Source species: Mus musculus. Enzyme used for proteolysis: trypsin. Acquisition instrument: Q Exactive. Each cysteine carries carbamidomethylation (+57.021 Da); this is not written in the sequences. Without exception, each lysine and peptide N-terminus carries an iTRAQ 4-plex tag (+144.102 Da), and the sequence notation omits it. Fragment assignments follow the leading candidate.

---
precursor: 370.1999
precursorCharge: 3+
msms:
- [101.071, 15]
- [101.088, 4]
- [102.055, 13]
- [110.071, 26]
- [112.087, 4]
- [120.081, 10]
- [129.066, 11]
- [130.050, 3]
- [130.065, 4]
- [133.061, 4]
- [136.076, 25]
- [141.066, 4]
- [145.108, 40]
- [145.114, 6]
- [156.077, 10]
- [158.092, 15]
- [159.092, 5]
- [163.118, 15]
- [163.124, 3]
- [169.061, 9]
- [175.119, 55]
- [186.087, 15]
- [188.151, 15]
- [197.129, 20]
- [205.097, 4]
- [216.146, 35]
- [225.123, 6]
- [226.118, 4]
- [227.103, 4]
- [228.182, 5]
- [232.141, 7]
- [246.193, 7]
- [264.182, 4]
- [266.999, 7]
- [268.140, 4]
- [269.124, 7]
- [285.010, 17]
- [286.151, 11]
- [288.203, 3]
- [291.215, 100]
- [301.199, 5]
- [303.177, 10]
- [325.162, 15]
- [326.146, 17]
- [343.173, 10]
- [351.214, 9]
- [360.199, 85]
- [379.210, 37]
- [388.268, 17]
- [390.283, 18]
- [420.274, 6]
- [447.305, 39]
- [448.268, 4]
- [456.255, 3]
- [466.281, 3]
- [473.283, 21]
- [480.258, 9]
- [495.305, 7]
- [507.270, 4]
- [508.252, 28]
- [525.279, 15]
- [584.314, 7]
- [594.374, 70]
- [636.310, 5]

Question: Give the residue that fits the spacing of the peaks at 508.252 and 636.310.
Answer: The spacing comes out at 128.058. That corresponds to glutamine (Q), residue mass 128.059.

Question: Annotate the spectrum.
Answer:
y1	175.119
y2	303.177
y3	360.199
y4	473.283
b1	216.146
b2	379.210
b3	508.252
b4	636.310
y1-NH3	158.092
y2-NH3	286.151
y3-NH3	343.173
y4-NH3	456.255
y5-NH3	584.314
a1	188.151
a2	351.214
a3	480.258
Q immonium	101.071
E immonium	102.055
R-NH3 immonium	112.087
Y immonium	136.076
cleaved tag	145.108

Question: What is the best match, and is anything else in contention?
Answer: AYEQLGQR
Certainty: very high, 99%
Alternatives: none close

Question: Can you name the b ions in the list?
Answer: b1, b2, b3 and b4.

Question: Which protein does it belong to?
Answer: Sodium-coupled neutral amino acid transporter 5 (Slc38a5, Q3U1J0), residues 120 to 127.

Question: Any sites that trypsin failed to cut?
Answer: None present.